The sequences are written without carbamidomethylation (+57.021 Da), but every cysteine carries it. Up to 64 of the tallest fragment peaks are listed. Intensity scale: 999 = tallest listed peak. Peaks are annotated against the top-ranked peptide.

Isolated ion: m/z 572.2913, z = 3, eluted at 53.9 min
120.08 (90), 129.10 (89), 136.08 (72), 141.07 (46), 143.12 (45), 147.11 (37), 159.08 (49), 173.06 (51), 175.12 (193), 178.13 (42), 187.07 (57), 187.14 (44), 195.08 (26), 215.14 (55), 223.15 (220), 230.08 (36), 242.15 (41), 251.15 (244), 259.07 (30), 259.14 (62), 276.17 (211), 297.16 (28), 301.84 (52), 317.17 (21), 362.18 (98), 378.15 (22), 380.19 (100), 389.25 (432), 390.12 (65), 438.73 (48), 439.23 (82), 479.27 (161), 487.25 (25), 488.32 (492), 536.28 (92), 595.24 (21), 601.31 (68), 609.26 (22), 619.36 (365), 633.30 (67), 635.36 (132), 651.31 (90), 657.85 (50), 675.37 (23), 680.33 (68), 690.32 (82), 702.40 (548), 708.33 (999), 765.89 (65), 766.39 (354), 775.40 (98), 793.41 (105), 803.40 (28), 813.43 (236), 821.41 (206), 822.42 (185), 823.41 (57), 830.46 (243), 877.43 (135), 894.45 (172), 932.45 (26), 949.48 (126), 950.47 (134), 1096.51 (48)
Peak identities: int. GD (173.06), y1+ (175.12), int. IT-CO (187.14), int. IT (215.14), a2+ (223.15), int. GDG (230.08), int. LQ (242.15), b2+ (251.15), y2-NH3+ (259.14), y2+ (276.17), b3-H2O+ (362.18), int. M(ox)MV (378.15), b3+ (380.19), y3+ (389.25), y7-H2O++ (438.73), b4+ (479.27), y4+ (488.32), b5+ (536.28), y5+ (619.36), b6-H2O+ (633.30), b6+ (651.31), b7-H2O+ (690.32), y6-CH4SO+ (702.40), b7+ (708.33), y6+ (766.39), b8-H2O+ (803.40), b8+ (821.41), y7-CH4SO+ (830.46), y7-NH3+ (877.43), y7+ (894.45), b9-NH3+ (932.45), b9+ (949.48), b10+ (1096.51)
Proposed peptides:
1. HIEVGDGLQM(ox)MVITR [80%]
2. HIEVGDGLQMM(ox)VITR [20%]
Same sequence; the site is what is uncertain.
Protein: Proteasome subunit beta type-6 (SMACR_04232, A0A8S8ZPC5)
Observed mass: 1713.852 Da

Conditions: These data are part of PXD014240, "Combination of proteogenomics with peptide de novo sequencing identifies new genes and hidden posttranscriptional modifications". Material from Sordaria macrospora was analysed. Sample conditions: strain: R19027 (wild type); genotype: wild type; genome: PRJNA391581; material: mycelium; time: 7 days; medium: BMM liquid medium; method: trypsin digestion, pH 8. Proteins were proteolysed with trypsin.